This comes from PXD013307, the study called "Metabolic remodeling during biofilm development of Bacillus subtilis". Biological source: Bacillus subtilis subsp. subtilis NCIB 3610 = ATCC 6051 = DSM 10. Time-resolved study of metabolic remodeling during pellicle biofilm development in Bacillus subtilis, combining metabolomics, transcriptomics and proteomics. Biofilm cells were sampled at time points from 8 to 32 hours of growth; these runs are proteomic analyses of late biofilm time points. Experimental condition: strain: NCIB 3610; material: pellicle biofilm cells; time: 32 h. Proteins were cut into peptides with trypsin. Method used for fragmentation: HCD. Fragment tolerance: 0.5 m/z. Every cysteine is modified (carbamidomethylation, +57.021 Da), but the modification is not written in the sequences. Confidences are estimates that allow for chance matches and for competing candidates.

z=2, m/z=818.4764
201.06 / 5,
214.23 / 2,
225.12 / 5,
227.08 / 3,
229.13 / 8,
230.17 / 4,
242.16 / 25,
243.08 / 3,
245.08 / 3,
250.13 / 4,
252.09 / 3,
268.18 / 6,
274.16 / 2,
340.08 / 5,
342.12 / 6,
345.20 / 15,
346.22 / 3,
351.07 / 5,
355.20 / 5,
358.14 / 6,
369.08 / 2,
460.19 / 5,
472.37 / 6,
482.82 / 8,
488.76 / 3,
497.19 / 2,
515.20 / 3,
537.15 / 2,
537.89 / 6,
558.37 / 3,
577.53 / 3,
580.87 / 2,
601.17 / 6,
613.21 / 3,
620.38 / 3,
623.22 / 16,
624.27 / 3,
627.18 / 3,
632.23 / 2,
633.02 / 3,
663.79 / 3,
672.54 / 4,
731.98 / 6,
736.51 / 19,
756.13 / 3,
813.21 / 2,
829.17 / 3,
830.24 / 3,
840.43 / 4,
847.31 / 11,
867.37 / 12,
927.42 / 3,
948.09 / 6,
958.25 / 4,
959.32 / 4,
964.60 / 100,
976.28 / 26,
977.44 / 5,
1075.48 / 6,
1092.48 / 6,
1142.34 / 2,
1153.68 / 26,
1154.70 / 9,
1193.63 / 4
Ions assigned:
- a2, 214.23
- b2-NH3, 225.12
- b2, 242.16
- b3, 355.20
- y7, 840.43
- y8, 927.42
- a9, 964.60
- y10, 1153.68
- y10 isotope, 1154.70
Peptide: LQIQPESPVVELKR, fairly high, 90%
Formula: C73H126N20O22; Calculated mass: 1634.9356 Da; Error: +1.6 ppm; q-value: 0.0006; Protein: Uncharacterized HTH-type transcriptional regulator YurK (yurK, O32152); Precursor neutral mass: 1634.938 Da; Residues whose order the peaks leave open: L1-Q2, P5-E6, P8-R14